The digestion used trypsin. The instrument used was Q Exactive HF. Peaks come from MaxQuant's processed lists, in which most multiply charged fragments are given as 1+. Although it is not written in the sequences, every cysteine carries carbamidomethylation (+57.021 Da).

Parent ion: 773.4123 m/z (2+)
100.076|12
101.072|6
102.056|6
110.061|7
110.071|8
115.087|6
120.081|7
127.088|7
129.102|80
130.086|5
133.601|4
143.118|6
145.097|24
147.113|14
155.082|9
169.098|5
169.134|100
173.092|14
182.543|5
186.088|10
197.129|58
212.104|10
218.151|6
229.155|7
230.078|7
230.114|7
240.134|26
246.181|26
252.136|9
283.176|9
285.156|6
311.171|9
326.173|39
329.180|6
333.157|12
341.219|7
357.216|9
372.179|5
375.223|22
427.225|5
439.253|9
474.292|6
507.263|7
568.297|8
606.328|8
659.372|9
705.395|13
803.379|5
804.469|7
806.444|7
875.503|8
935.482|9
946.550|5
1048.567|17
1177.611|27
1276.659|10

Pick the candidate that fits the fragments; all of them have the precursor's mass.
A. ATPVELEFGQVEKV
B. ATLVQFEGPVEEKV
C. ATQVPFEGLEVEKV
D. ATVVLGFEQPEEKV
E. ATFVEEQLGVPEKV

A. Matched ions (b and y): 9 for A, 3 for B, 4 for C, 3 for D and 3 for E.

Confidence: 99%
What each peak is: y1-H2O 100.076 | imm(Q) 101.072 | imm(E) 102.056 | imm(F) 120.081 | a2 145.097 | b2-H2O 155.082 | b2 173.092 | y2-NH3 229.155 | y2 246.181 | b3-H2O 252.136 | internal GQV 285.156 | internal PVE 326.173 | internal FGQ 333.157 | y3-H2O 357.216 | internal ELE 372.179 | y3 375.223 | internal PVEL 439.253 | y4 474.292 | internal PVELE 568.297 | y6 659.372 | y7 806.444 | y8 935.482 | y9 1048.567 | y10 1177.611